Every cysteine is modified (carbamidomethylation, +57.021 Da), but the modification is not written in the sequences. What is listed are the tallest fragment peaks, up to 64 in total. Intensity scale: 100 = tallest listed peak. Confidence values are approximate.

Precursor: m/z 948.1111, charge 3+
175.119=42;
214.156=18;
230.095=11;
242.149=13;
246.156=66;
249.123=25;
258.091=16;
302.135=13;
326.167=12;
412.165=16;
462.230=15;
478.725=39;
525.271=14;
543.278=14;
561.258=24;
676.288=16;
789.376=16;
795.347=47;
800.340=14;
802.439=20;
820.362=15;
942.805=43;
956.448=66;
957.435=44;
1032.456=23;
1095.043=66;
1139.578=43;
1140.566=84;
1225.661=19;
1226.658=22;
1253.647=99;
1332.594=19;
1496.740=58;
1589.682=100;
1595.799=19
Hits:
1. RPWGLACDIALPCATQNELDAEDAR 90%
Mods: only the fixed ones | Share of listed intensity explained: 57% | Backbone bonds with an ion: 10 of 24 | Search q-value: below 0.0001 | Organism: Pseudomonas aeruginosa | Measured neutral mass: 2841.311 Da
Peak assignments: y1 = 175.119, PC-CO internal = 230.095, y2 = 246.156, PC internal = 258.091, b8++ = 478.725, y5 = 561.258, y6 = 676.288, y7 = 789.376, y14++ = 795.347, b8 = 956.448, y9 = 1032.456, b10 = 1140.566, b11 = 1253.647, y12 = 1332.594, y14 = 1589.682
Looks chimeric with: QLTEALYDTTLVNGSVAEHGGLISAER/3 at m/z 948.82, with b2 = 242.149, y4 = 462.230, b5 = 543.278, y8 = 802.439, y11 = 1139.578, y15 = 1496.740

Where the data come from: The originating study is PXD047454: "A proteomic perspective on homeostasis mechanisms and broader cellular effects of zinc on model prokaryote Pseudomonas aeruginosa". Organism of origin: Pseudomonas aeruginosa PAO1. Recorded for this sample: material: cells; medium: M9 minimal medium; time: 16 h (mid-log phase). Digestion: trypsin. Mass spectrometer used: Q Exactive.